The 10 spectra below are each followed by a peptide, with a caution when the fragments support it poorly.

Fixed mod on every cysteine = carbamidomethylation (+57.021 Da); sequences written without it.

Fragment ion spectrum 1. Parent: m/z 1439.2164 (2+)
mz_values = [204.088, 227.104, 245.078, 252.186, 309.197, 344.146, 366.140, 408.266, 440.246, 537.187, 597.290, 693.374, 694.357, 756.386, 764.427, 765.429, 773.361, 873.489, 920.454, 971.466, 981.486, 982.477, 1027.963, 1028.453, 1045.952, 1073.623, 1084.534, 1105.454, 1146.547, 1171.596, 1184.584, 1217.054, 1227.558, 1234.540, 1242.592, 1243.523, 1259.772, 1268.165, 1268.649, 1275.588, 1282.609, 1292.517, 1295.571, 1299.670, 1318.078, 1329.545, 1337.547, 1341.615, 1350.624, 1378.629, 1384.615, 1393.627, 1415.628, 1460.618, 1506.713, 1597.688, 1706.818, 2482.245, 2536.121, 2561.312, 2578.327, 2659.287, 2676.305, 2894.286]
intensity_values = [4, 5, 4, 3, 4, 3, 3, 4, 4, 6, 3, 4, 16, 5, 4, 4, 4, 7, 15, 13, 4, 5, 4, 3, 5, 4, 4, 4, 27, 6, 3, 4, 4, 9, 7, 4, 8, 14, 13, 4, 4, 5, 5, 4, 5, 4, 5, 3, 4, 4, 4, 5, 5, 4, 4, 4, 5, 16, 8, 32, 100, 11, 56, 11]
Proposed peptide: VTPPPGSGPQNQYGNVLSLPTPTS[+79.9663]GLGR[+6.0201]
P(correct): 0.35
Other possibilities: VTPPPGSGPQNQYGNVLSLPTPT[+79.9663]SGLGR[+6.0201], probability 0.20; none of these, probability 0.45
The fragments leave the site open.
Explained peaks (first sequence): {"408.266": "y4", "773.361": "y7", "873.489": "y9-H3PO4", "971.466": "y9", "1073.623": "y11-H3PO4", "1084.534": "y10", "1171.596": "y11", "1184.584": "y23-H2O²⁺", "1706.818": "b17", "2482.245": "y25-H3PO4", "2659.287": "y26-H2O"}

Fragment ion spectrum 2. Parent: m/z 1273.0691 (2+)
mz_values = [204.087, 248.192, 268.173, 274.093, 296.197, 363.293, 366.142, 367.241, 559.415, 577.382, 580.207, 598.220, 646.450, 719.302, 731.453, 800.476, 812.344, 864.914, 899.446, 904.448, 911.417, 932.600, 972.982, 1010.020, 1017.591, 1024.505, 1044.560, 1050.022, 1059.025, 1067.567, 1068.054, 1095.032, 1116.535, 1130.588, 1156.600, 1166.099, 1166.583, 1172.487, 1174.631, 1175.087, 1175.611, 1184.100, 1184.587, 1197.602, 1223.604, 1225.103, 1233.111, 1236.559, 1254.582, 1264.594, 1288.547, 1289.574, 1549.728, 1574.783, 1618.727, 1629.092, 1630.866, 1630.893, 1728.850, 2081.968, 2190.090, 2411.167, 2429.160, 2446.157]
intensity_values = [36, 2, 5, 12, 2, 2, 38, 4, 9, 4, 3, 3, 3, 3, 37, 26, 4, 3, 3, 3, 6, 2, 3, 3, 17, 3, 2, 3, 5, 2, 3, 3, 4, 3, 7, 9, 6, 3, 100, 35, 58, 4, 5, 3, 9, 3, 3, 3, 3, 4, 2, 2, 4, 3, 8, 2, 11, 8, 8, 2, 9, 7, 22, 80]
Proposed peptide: SQDATFS[+79.9663]PGSEQAEK[+4.0251]S[+79.9663]PGPIVSR[+6.0201]
P(correct): 0.95
Chemical formula: C94[13C]6H157[2H]4N29O44P2
Precursor mass error: +2.2 ppm
Share of listed intensity explained: 18%
Protein's organism: Homo sapiens
Order not fixed by the main ion series: S1-S7, P8-G9, S10-S16, P17-G18, P19-I20, S22-R23
Explained peaks: {"268.173": "y2", "367.241": "y3", "577.382": "y5", "719.302": "b7-H3PO4", "731.453": "y7", "800.476": "y8-H3PO4", "899.446": "y17-H3PO4²⁺", "932.600": "y9-H3PO4", "972.982": "y18-H3PO4²⁺", "1059.025": "y20-H3PO4²⁺", "1116.535": "y21-H3PO4²⁺", "1288.547": "b13-H3PO4", "1549.728": "b15-H3PO4", "1574.783": "y14", "1630.866": "y16-H3PO4", "1728.850": "y16"}

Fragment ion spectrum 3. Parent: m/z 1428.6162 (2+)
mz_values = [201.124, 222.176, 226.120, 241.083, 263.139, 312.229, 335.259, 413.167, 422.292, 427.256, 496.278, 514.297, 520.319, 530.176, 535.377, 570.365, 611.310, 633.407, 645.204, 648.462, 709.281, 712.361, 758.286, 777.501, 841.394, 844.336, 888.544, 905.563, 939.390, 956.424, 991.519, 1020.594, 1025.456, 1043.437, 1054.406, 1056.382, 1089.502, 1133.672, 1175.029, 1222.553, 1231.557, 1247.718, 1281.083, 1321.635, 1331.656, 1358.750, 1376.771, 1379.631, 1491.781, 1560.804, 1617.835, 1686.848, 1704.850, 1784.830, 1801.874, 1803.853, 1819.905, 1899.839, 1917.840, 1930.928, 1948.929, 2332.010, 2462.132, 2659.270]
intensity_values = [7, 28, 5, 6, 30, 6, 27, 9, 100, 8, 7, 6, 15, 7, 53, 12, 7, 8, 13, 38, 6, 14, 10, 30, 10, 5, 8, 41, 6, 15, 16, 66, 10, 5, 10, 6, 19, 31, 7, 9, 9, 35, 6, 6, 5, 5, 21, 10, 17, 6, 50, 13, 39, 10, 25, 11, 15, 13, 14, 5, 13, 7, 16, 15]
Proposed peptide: VVIDS[+79.9663]DTEDSGS[+79.9663]DENLDQELLSLAK[+4.0251]
P(correct): 0.90
Other possibilities: VVIDSDT[+79.9663]EDSGS[+79.9663]DENLDQELLSLAK[+4.0251], probability 0.05
The fragments leave the site open.
Chemical formula: C111H180[2H]4N28O55P2
Precursor mass error: -0.3 ppm
Share of listed intensity explained: 70%
Protein's organism: Homo sapiens
Order not fixed by the main ion series: V1-I3, S5-D6, T7-D9, S10-S12, A24-K25
Explained peaks (first sequence): {"201.124": "int(LS)", "222.176": "y2", "312.229": "b3", "335.259": "y3", "422.292": "y4", "427.256": "b4", "496.278": "b5-H3PO4", "535.377": "y5", "611.310": "b6-H3PO4", "648.462": "y6", "709.281": "b6", "712.361": "b7-H3PO4", "777.501": "y7", "841.394": "b8-H3PO4", "888.544": "y8-NH3", "905.563": "y8", "956.424": "b9-H3PO4", "1020.594": "y9", "1054.406": "b9", "1133.672": "y10", "1247.718": "y11", "1358.750": "y12-H2O", "1376.771": "y12", "1379.631": "prec-H3PO4²⁺", "1491.781": "y13", "1560.804": "y14-H3PO4", "1617.835": "y15-H3PO4", "1704.850": "y16-H3PO4", "1784.830": "y16-H2O", "1819.905": "y17-H3PO4", "1899.839": "y17-H2O", "1948.929": "y18-H3PO4", "2332.010": "y21-H3PO4"}

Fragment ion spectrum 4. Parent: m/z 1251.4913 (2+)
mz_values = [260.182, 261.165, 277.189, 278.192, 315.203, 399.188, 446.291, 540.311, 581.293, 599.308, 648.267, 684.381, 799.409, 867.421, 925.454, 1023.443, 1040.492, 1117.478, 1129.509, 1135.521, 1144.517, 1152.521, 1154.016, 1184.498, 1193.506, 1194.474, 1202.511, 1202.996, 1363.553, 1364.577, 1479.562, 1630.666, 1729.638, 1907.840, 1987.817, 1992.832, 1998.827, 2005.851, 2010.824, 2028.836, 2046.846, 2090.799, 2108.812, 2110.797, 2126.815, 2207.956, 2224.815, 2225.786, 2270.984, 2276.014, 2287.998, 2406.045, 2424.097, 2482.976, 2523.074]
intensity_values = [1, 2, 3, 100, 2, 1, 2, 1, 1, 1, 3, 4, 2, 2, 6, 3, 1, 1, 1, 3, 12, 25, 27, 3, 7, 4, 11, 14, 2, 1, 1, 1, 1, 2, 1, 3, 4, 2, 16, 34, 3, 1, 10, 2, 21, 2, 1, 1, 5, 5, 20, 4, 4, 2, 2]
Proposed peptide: SPVDSLSSS[+79.9663]SSSYDGS[+79.9663]DR[+6.0201]EDPR[+6.0201]
P(correct): 0.15
Other possibilities: SPVDSLSSSS[+79.9663]SSYDGS[+79.9663]DR[+6.0201]EDPR[+6.0201], probability 0.15; SPVDSLSSSSS[+79.9663]SYDGS[+79.9663]DR[+6.0201]EDPR[+6.0201], probability 0.15; SPVDSLSSSSSS[+79.9663]YDGS[+79.9663]DR[+6.0201]EDPR[+6.0201], probability 0.15; none of these, probability 0.40
The fragments leave the site open.
Explained peaks (first sequence): {"260.182": "y2-H2O", "261.165": "y2-NH3", "278.192": "y2", "399.188": "b4", "581.293": "b6-H2O", "599.308": "b6", "684.381": "y5", "799.409": "y6", "925.454": "y8-H3PO4", "1023.443": "y8", "1040.492": "y9-H3PO4", "1202.511": "prec-H3PO4²⁺", "1479.562": "b14", "1729.638": "y14", "2005.851": "y18-H3PO4", "2126.815": "b20-H3PO4", "2224.815": "b20"}

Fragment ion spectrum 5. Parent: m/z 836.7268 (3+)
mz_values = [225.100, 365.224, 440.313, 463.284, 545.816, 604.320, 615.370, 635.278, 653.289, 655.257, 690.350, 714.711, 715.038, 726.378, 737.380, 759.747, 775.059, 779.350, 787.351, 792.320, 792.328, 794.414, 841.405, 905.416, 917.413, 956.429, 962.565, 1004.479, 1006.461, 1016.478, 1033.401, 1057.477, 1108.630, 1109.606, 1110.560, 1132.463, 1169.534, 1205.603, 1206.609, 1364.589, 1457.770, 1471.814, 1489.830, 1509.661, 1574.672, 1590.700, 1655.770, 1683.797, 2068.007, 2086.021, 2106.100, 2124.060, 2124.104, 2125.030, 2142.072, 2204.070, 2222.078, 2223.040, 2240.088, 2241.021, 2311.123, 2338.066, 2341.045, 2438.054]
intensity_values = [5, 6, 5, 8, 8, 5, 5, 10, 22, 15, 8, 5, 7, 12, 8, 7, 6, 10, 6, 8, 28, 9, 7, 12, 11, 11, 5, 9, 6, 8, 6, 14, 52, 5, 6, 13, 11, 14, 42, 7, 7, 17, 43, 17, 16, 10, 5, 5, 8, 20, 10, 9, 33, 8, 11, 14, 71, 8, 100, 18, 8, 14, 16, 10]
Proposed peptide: VAPGPS[+79.9663]SGSTPGQVPGSSALSS[+79.9663]PR[+6.0201]R[+6.0201]
P(correct): 0.20
Other possibilities: VAPGPSS[+79.9663]GSTPGQVPGSSALSS[+79.9663]PR[+6.0201]R[+6.0201], probability 0.15; VAPGPSSGST[+79.9663]PGQVPGSSALSS[+79.9663]PR[+6.0201]R[+6.0201], probability 0.15; VAPGPSSGS[+79.9663]TPGQVPGSSALSS[+79.9663]PR[+6.0201]R[+6.0201], probability 0.05; none of these, probability 0.45
The fragments leave the site open.
Explained peaks (first sequence): {"440.313": "y3", "794.414": "y15²⁺", "1108.630": "y11-H3PO4", "1169.534": "y23²⁺", "1206.609": "y11", "1489.830": "y15-H3PO4", "2086.021": "y21-H3PO4", "2240.088": "y23-H3PO4", "2241.021": "y22", "2311.123": "y24-H3PO4", "2338.066": "y23"}

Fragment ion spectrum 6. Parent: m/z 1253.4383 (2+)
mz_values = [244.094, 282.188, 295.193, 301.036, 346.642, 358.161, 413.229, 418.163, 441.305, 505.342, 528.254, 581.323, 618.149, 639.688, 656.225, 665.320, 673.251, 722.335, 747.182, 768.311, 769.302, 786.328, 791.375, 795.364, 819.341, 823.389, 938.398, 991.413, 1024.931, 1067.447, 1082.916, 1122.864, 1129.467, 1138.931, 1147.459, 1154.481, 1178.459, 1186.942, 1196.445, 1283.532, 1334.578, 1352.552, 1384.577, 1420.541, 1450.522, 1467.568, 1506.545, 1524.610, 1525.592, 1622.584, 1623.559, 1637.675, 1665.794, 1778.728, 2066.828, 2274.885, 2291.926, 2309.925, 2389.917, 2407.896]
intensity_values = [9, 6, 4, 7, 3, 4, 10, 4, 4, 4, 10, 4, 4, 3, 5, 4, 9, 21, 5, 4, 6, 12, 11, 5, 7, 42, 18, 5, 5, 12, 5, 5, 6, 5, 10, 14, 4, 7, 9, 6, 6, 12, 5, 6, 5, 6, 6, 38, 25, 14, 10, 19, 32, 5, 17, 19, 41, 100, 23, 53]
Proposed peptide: NESSDS[+79.9663]ALGDS[+79.9663]ESEDTGHDMTR[+6.0201]
P(correct): 0.60
Other possibilities: NESS[+79.9663]DSALGDS[+79.9663]ESEDTGHDMTR[+6.0201], probability 0.20; NES[+79.9663]SDSALGDS[+79.9663]ESEDTGHDMTR[+6.0201], probability 0.15
The fragments leave the site open.
Protein's organism: Homo sapiens
Explained peaks (first sequence): {"244.094": "b2", "282.188": "y2", "413.229": "y3", "418.163": "b4", "528.254": "y4", "665.320": "y5", "673.251": "b7-H3PO4", "722.335": "y6", "786.328": "b8-H3PO4", "819.341": "y15-H3PO4²⁺", "823.389": "y7", "938.398": "y8", "1067.447": "y9", "1082.916": "y20-H3PO4²⁺", "1154.481": "y10", "1283.532": "y11", "1352.552": "y12-H3PO4", "1450.522": "y12", "1467.568": "y13-H3PO4", "1524.610": "y14-H3PO4", "1622.584": "y14", "1637.675": "y15-H3PO4"}

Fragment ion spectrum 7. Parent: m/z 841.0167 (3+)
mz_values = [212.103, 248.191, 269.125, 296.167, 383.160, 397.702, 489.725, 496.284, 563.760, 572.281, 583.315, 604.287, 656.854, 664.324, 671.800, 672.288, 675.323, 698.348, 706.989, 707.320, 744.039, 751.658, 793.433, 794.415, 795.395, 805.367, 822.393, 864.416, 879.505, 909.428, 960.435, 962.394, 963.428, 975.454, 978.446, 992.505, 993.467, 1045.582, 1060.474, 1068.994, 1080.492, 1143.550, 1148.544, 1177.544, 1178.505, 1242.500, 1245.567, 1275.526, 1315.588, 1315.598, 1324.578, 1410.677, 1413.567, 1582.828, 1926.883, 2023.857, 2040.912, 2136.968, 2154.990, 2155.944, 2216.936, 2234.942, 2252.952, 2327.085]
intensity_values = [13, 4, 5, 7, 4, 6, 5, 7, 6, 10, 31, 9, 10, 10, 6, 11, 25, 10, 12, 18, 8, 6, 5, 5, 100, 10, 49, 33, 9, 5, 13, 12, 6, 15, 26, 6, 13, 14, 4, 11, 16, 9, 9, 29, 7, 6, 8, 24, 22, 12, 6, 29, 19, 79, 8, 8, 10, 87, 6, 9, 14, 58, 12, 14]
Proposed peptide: GLPNGPTHAFSS[+79.9663]PSES[+79.9663]PDSTVDR[+6.0201]
P(correct): 0.65
Other possibilities: GLPNGPTHAFS[+79.9663]SPSES[+79.9663]PDSTVDR[+6.0201], probability 0.30
The fragments leave the site open.
Protein's organism: Homo sapiens
Explained peaks (first sequence): {"269.125": "int(PNG)", "296.167": "y2", "496.284": "y4", "583.315": "y5", "604.287": "int(PNGPTH)", "672.288": "b13²⁺", "698.348": "y6", "795.395": "y7", "864.416": "y8-H3PO4", "962.394": "y8", "992.505": "b10", "993.467": "y9-H3PO4", "1080.492": "y10-H3PO4", "1148.544": "b12-H3PO4", "1177.544": "y11-H3PO4", "1275.526": "y11", "2252.952": "y21-H3PO4"}

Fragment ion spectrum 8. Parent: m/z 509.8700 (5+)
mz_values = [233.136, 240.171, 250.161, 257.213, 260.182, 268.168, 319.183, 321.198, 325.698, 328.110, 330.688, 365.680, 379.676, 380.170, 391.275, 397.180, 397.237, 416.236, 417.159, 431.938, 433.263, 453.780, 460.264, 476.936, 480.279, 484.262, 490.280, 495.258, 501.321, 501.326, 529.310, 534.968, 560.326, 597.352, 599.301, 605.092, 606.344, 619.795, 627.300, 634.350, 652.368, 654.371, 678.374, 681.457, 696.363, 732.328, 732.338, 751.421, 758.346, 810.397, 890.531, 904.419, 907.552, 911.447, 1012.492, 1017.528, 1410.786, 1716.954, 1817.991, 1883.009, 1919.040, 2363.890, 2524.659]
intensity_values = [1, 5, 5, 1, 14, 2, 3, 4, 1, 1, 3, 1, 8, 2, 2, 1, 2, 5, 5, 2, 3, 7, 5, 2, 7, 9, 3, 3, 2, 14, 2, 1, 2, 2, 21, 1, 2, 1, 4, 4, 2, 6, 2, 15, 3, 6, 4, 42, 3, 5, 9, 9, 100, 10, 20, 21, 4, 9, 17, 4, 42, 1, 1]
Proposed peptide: SR[+6.0201]S[+79.9663]PITTNHR[+6.0201]PSPDPEQR[+6.0201]PLR[+6.0201]
P(correct): 0.98
Chemical formula: C78[13C]24H170N37O36P
Precursor mass error: -0.6 ppm
Share of listed intensity explained: 56%
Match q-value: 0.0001
Protein's organism: Homo sapiens
Order not fixed by the main ion series: S1-R2, P4-I5, H9-R10, P11-S12, P13-D14, P15-E16, Q17-R18, P19-R21
Explained peaks: {"233.136": "b2-NH3", "250.161": "b2", "260.182": "int(R[+6.0201]P)", "319.183": "b3-H3PO4", "391.275": "y3", "397.237": "y6-NH3²⁺", "416.236": "b4-H3PO4", "417.159": "b3", "490.280": "prec-H3PO4⁵⁺", "501.326": "int(QR[+6.0201]PL)", "529.310": "b5-H3PO4", "534.968": "y13³⁺", "560.326": "y9²⁺", "599.301": "a5", "627.300": "b5", "652.368": "y11²⁺", "681.457": "y5", "890.531": "y7-NH3", "907.552": "y7", "1716.954": "y14", "1817.991": "y15", "1919.040": "y16"}

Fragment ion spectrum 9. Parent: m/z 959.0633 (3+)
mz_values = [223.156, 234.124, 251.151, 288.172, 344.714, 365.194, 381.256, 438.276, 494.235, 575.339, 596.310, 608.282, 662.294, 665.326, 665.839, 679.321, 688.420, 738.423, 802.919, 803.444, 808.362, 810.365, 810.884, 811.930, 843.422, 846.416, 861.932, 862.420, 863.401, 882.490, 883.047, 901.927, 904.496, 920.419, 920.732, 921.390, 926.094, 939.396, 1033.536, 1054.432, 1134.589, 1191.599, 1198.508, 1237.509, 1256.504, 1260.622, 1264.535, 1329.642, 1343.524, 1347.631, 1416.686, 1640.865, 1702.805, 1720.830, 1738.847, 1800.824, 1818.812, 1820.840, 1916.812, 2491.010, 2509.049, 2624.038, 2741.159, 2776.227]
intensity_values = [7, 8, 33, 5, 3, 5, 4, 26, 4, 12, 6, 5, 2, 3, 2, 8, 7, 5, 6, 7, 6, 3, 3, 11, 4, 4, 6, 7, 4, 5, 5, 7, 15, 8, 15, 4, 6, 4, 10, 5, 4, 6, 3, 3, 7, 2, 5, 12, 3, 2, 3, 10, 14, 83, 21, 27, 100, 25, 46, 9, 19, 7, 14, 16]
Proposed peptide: LHNENAEMDSDSSSS[+79.9663]GTETDLHGSLR[+6.0201]
P(correct): 0.55
Other possibilities: LHNENAEMDSDSSS[+79.9663]SGTETDLHGSLR[+6.0201], probability 0.20; LHNENAEMDSDSS[+79.9663]SSGTETDLHGSLR[+6.0201], probability 0.20
The fragments leave the site open.
Protein's organism: Homo sapiens
Explained peaks (first sequence): {"223.156": "a2", "251.151": "b2", "288.172": "y5²⁺", "344.714": "y6²⁺", "365.194": "b3", "381.256": "y3", "438.276": "y4", "494.235": "b4", "575.339": "y5", "596.310": "y11²⁺", "608.282": "b5", "662.294": "b6-NH3", "679.321": "b6", "688.420": "y6", "803.444": "y7", "808.362": "b7", "810.365": "y15²⁺", "904.496": "y8", "921.390": "b8-H2O", "939.396": "b8", "1033.536": "y9", "1054.432": "b9", "1134.589": "y10", "1191.599": "y11", "1256.504": "b11", "1260.622": "y12-H3PO4", "1343.524": "b12"}

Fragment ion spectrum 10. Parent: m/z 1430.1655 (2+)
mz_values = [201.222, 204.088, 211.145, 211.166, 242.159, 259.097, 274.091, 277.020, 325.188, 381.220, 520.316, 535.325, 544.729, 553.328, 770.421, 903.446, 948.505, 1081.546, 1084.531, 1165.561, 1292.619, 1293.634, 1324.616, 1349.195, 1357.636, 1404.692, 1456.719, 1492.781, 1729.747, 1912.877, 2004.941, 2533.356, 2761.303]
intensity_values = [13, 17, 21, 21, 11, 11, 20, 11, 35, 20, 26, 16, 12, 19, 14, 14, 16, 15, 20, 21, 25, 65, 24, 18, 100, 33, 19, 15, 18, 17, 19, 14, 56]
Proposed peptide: LPPLNSDIGGSS[+79.9663]ANVPDLM[+15.9949]DEFIAER[+6.0201]
P(correct): 0.35
Other possibilities: LPPLNSDIGGS[+79.9663]SANVPDLM[+15.9949]DEFIAER[+6.0201], probability 0.30; LPPLNS[+79.9663]DIGGSSANVPDLM[+15.9949]DEFIAER[+6.0201], probability 0.25
The fragments leave the site open.
Protein's organism: Homo sapiens
Explained peaks (first sequence): {"211.145": "b2", "325.188": "int(PLN)", "381.220": "y3", "535.325": "b5", "770.421": "y6", "1324.616": "y25-H3PO4²⁺", "1357.636": "y11", "1456.719": "y12"}

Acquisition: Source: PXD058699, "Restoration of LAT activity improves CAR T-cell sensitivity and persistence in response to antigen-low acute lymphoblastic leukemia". The specimen is from Homo sapiens. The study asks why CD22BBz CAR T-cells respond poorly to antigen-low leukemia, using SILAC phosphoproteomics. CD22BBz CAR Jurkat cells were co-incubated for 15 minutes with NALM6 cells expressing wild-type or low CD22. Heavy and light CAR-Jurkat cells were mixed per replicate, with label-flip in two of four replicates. The digest was prepared with trypsin. Mass spectrometer used: Q Exactive HF-X. Where isotope peaks gave a fragment's charge, it was converted to its singly charged m/z.